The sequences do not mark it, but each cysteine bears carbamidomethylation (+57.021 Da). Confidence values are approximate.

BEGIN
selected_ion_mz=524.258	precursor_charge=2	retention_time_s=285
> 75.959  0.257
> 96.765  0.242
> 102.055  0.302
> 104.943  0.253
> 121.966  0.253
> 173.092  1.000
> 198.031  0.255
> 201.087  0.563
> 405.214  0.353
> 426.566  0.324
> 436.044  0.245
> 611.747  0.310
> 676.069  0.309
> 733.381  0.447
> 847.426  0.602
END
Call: AENSQLTER, very likely, 90%
PTMs: none
Formula: C41H70N14O18
Monoisotopic mass: 1046.4993 Da
Matched intensity: 57%
Organism: Rattus norvegicus
Observed mass: 1046.501 Da
Ion assignments: 102.055: E immonium, 173.092: a2, 201.087: b2, 405.214: y3, 733.381: y6, 847.426: y7

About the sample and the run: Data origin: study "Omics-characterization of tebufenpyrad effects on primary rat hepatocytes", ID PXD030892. The material is from Rattus norvegicus. Conditions of this sample: treatment: vehicle (DMSO); dose: 0 µM (1% DMSO); time: 24 h. Enzyme used for proteolysis: trypsin. Instrument: Q Exactive.